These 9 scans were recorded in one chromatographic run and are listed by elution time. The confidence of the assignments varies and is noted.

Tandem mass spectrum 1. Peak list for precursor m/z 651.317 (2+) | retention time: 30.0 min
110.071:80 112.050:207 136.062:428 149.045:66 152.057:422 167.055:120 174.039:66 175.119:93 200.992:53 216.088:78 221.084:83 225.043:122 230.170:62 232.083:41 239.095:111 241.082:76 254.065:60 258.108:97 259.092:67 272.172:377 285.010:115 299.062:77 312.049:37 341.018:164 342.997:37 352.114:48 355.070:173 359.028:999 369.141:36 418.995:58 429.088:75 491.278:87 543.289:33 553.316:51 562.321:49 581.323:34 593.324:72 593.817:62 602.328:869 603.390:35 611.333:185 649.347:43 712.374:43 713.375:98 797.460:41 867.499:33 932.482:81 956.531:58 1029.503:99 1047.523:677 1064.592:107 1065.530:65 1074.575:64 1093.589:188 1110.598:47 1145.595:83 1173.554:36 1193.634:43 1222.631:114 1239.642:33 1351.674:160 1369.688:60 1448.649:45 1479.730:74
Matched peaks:
y1 175.119
y2 272.172
b2 491.278
b4 649.347
y7-H3PO4 712.374
y7-H3PO4 13C 713.375
Putative IDs:
1) (tmtpro)-ADGTVNS(ph)PR with an M+1 precursor (about even, 45%)
2) none of these (about even, 55%)

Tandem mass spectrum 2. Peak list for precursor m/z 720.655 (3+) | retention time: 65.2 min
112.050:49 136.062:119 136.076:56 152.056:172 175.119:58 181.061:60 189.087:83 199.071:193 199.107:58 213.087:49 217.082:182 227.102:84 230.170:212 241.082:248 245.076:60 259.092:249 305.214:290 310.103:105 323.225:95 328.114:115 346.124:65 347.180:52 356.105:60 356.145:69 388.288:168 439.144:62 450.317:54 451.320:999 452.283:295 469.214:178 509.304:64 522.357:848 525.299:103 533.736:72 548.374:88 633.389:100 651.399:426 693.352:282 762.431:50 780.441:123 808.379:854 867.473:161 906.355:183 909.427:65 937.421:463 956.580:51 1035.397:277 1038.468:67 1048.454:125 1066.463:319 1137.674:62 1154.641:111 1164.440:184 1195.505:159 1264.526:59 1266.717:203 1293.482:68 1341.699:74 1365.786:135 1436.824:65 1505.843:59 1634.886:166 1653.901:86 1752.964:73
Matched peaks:
internal ES-CO 189.087
internal ES-H2O 199.071
internal ES 217.082
internal EE-H2O 241.082
internal DE 245.076
internal EE 259.092
intact tag 305.214
internal EES-H2O 328.114
internal EES 346.124
y1 451.320
b1 452.283
b2 509.304
y2 522.357
y3-H2O 633.389
y3 651.399
b4-H3PO4 693.352
y4-H2O 762.431
y4 780.441
b5-H3PO4 808.379
y5 867.473
b5 906.355
b6-H3PO4 937.421
b6 1035.397
b7-H3PO4 1066.463
b7 1164.440
b8-H3PO4 1195.505
b8 1293.482
Putative IDs:
1) (tmtpro)-FGS(ph)DDEEESEEAK(tmtpro) (almost certain, 99%)
Matched intensity: 68%; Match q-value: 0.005; Peptide ends: one end was not made by the enzyme

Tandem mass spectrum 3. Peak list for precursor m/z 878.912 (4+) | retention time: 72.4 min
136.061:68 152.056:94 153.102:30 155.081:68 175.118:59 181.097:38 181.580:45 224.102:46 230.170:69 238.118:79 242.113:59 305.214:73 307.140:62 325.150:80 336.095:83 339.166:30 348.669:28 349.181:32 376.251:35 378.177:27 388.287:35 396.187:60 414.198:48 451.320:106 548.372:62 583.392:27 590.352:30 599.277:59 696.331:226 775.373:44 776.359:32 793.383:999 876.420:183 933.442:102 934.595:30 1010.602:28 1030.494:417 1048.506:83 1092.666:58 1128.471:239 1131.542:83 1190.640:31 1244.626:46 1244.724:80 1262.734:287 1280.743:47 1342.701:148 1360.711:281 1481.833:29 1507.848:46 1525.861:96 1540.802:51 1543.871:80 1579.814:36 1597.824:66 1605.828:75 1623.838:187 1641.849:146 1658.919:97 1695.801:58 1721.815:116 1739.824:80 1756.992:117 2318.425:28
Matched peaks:
internal PG 155.081
y1 175.118
internal PGS-H2O 224.102
internal PGS 242.113
intact tag 305.214
internal T(ph)PG 336.095
y6^2 348.669
y3 349.181
b1 376.251
internal PGSTA 414.198
b7-H3PO4^2 590.352
y5 599.277
y6 696.331
y7-H2O 775.373
y7-NH3 776.359
y7 793.383
y8-H3PO4 876.420
y9-H3PO4 933.442
b4-H3PO4 934.595
y10-H3PO4 1030.494
b6-H3PO4 1092.666
y10 1128.471
y11-H3PO4 1131.542
b6 1190.640
y12-H3PO4 1244.626
b8-H3PO4 1280.743
b8-H2O 1360.711
b11-H2O 1739.824
Putative IDs:
1) (tmtpro)-AGK(tmtpro)S(ph)GTSTPTT(ph)PGSTAITPGT(ph)PPSYSSR (about even, 40%)
2) (tmtpro)-AGK(tmtpro)S(ph)GTST(ph)PTTPGSTAITPGT(ph)PPSYSSR (less likely, 20%)
3) (tmtpro)-AGK(tmtpro)S(ph)GTSTPT(ph)TPGSTAITPGT(ph)PPSYSSR (less likely, 15%)
4) (tmtpro)-AGK(tmtpro)S(ph)GTSTPTTPGS(ph)TAITPGT(ph)PPSYSSR (less likely, 10%)
5) none of these (less likely, 15%)

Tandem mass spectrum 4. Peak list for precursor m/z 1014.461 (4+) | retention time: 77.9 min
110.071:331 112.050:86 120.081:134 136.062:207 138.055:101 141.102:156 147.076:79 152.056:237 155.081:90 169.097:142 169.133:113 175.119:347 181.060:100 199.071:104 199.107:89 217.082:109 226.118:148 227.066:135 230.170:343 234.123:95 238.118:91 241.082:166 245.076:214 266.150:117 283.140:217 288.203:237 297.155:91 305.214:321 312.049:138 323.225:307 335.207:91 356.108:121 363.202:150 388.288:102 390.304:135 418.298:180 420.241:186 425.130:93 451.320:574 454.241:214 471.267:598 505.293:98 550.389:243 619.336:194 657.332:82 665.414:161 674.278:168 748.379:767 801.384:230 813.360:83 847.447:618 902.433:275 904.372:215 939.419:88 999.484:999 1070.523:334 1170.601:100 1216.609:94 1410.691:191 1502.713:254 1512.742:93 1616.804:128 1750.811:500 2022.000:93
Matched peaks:
H immonium 110.071
F immonium 120.081
internal PA-CO 141.102
internal GP 155.081
internal PA 169.097
y1 175.119
internal PT 199.107
internal ED-CO 217.082
internal PGA 226.118
internal ED-H2O 227.066
internal ED 245.076
internal PPA 266.150
internal PGAA 297.155
intact tag 305.214
internal PPPA 363.202
b1 420.241
y5-NH3 454.241
y5 471.267
b4 619.336
y7 657.332
b5 748.379
y9 801.384
b6 847.447
y10 902.433
y11 999.484
y12 1070.523
b11 1216.609
b13 1410.691
b16-H3PO4 1750.811
Putative IDs:
1) (tmtpro)-DAGAEVPSGAGHGPC(cam)T(ph)PPPAPAN(deam)FEDVAPTGSGEPGAAR with an M+1 precursor (highly likely, 85%)
2) none of these (less likely, 15%)
Matched intensity: 58%

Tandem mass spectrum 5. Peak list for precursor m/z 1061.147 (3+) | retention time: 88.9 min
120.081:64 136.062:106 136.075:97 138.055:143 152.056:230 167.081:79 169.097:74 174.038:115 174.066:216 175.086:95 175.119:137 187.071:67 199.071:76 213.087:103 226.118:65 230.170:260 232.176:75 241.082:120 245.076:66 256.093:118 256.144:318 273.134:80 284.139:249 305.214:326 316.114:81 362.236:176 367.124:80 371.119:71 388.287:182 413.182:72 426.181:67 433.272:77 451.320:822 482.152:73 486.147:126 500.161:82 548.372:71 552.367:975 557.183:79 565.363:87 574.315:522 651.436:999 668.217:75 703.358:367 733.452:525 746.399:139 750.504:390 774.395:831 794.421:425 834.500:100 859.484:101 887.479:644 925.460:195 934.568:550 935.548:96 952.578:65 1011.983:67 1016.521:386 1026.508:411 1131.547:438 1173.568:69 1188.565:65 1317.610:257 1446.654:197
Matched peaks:
Y immonium 136.075
intact tag 305.214
y1 451.320
y2 565.363
y4 733.452
b5 794.421
y5 834.500
b6 925.460
y6 935.548
b7 1026.508
Putative IDs:
1) (tmtpro)-SSSLDMTPYS(ph)T(ph)PQ(deam)MSPATTPANK(tmtpro) (about even, 40%)
2) (tmtpro)-SSSLDMTPYST(ph)PQMS(ph)PATTPANK(tmtpro) with an M+1 precursor (less likely, 20%)
3) (tmtpro)-SSSLDMTPYS(ph)TPQMS(ph)PATTPANK(tmtpro) with an M+1 precursor (less likely, 10%)
4) (tmtpro)-SSSLDMTPY(ph)STPQMS(ph)PATTPANK(tmtpro) with an M+1 precursor (less likely, 5%)
5) none of these (less likely, 25%)

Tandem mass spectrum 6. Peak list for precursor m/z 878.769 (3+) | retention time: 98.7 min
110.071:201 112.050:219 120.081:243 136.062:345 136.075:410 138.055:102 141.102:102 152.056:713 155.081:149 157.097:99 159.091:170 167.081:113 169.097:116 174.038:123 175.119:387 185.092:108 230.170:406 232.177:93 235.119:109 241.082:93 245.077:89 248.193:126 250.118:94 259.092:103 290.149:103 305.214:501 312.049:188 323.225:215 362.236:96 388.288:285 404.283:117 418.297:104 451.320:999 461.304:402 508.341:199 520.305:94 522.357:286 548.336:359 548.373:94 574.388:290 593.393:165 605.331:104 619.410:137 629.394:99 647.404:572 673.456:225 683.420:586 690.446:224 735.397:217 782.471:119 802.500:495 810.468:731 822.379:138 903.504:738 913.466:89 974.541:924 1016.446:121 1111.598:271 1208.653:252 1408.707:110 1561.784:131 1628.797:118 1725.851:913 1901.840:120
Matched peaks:
H immonium 110.071
Y immonium 136.075
internal PA-CO 141.102
internal PG 155.081
internal PA 169.097
y1 175.119
internal PH 235.119
intact tag 305.214
b1 362.236
b2 461.304
b3 548.336
a4 619.410
b4-H2O 629.394
b4 647.404
y7 683.420
a5 782.471
b5 810.468
y9 903.504
y10 974.541
y11 1111.598
y12 1208.653
y14-H3PO4 1408.707
b12-H3PO4 1561.784
y16-H3PO4 1628.797
y17-H3PO4 1725.851
Putative IDs:
1) (tmtpro)-GVSVYPGYMS(ph)PHAGYPAGGLLR with an M+1 precursor (almost certain, 98%)
Matched intensity: 51%; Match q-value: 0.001

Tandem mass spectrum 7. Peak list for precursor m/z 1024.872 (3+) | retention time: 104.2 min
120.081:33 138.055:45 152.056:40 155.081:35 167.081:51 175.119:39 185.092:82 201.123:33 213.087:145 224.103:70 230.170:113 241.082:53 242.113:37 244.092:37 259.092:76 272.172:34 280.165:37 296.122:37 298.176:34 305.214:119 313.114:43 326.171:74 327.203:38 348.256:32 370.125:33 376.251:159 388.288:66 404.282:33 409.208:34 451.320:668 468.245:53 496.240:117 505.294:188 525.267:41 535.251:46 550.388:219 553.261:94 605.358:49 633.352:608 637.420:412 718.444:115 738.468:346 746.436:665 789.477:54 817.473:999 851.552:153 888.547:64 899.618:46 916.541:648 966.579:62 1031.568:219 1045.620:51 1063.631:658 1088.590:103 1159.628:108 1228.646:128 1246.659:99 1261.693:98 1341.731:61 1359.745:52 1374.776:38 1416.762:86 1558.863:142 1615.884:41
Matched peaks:
internal GP 155.081
internal PS-H2O 167.081
internal PS 185.092
internal SI 201.123
internal PD 213.087
internal GPS-H2O 224.103
internal GPS 242.113
internal N(deam)GA 244.092
internal PSI-H2O 280.165
internal PSI 298.176
intact tag 305.214
internal PDL 326.171
a1 348.256
b1 376.251
y1 451.320
b2 505.294
y2 550.388
a3 605.358
b3 633.352
y3 637.420
a4 718.444
y4 738.468
b4 746.436
a5 789.477
b5 817.473
y5 851.552
a6 888.547
b6 916.541
y6 966.579
b7 1031.568
y7-H2O 1045.620
y7 1063.631
b8 1088.590
b9 1159.628
b10-H3PO4 1228.646
y9-H2O 1261.693
b11-H3PO4 1341.731
y10-H2O 1374.776
y12-H2O 1558.863
y13-H2O 1615.884
Putative IDs:
1) (tmtpro)-AEQLAVN(deam)GAS(ph)LGPSISEPDLTSVK(tmtpro) (highly likely, 90%)
Matched intensity: 85%

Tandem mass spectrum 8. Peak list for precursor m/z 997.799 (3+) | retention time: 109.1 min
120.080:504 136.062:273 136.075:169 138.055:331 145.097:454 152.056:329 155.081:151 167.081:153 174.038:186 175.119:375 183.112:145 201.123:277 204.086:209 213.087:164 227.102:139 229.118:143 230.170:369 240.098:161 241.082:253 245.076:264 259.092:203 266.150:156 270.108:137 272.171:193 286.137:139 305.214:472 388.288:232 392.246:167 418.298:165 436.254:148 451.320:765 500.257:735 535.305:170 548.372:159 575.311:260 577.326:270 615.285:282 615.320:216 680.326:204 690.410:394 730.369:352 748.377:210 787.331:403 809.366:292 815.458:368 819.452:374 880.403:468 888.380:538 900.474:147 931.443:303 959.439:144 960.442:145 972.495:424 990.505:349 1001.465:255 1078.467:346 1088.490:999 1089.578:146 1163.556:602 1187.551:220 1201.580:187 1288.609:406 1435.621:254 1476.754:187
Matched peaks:
y1 175.119
intact tag 305.214
y5 500.257
b2 535.305
y6 615.285
b5-H3PO4 748.377
y8 787.331
y9 888.380
a6 931.443
b6 959.439
b6 13C 960.442
b7-H3PO4 990.505
y10 1001.465
b7 1088.490
b8-H3PO4 1089.578
b8 1187.551
y12 1201.580
y13 1288.609
Putative IDs:
1) (tmtpro)-ETSS(ph)GIEVEASDLSLSLTGDDGGPNR with an M+1 precursor (about even, 55%)
2) (tmtpro)-ETS(ph)SGIEVEASDLSLSLTGDDGGPNR with an M+1 precursor (about even, 40%)

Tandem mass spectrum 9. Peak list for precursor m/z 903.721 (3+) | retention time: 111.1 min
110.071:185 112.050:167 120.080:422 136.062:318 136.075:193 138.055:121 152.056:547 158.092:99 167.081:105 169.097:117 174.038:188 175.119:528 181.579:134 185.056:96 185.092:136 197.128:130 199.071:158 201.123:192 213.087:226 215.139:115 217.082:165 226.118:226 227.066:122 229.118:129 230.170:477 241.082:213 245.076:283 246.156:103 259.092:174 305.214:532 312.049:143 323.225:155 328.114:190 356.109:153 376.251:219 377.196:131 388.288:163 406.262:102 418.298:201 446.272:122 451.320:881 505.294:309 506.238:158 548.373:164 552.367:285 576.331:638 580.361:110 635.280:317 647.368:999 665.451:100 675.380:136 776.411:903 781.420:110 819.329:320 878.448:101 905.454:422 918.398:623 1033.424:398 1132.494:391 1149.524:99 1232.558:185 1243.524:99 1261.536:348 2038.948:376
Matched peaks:
y1-NH3 158.092
y1 175.119
internal TV 201.123
internal ED-CO 217.082
internal ED-H2O 227.066
internal VE 229.118
internal EE-H2O 241.082
internal ED 245.076
y2 246.156
internal EE 259.092
intact tag 305.214
b1 376.251
y3 377.196
b2 505.294
y4 506.238
b3 576.331
y5 635.280
b4 647.368
b5 776.411
y7-H3PO4 819.329
b6 905.454
y8-H3PO4 918.398
y9-H3PO4 1033.424
y10-H3PO4 1132.494
b8 1149.524
b9-H2O 1232.558
y11-H3PO4 1261.536
Putative IDs:
1) (tmtpro)-AEAAEEDETVEVDVS(ph)DEEMAR with an M+1 precursor (almost certain, 99%)
Matched intensity: 54%

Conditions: Organism: Mus musculus. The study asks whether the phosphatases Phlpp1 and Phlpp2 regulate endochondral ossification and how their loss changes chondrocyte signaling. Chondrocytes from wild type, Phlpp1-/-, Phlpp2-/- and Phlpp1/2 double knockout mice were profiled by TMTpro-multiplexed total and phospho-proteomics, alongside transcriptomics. Sample details: material: chondrocytes; extract: phosphopeptide enriched (Fe-NTA); fraction: 06. The protease here was trypsin. Instrument = Orbitrap Fusion Lumos.